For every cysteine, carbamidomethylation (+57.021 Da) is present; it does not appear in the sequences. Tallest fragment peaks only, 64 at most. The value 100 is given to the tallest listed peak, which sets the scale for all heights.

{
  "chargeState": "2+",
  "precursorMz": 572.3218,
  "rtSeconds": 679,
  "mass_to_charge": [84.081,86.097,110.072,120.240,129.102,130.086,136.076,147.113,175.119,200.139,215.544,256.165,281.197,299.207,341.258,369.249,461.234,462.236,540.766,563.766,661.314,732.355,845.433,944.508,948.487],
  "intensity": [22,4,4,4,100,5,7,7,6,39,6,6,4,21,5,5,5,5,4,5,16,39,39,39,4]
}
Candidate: AKVIAAEGEQK (99%)
Modifications: none; Molecular formula: C49H86N14O17; Precursor error: -0.4 ppm; Intensity explained: 86%; Cleavages seen: 6 of 10; Order taken from the database: A1-K2, A6-E7, G8-Q10
Peak assignments: y(1)-H2O+ 129.10, b(2)+ 200.14, y(9)+ 944.51, y(8)+ 845.43, y(7)+ 732.36, Imm-K-NH3 84.08, b(3)+ 299.21, y(6)+ 661.31, y(1)+ 147.11, int(IAA) 256.17, y(1)-NH3+ 130.09, y(4)+ 461.23, b(3)-H2O+ 281.20, Imm-L/I 86.10

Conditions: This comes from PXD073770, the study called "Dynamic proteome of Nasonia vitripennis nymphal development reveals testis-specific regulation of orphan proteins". Species sampled: Nasonia vitripennis. Proteolytic enzyme: trypsin. Measurements were performed with Q Exactive HF as the instrument.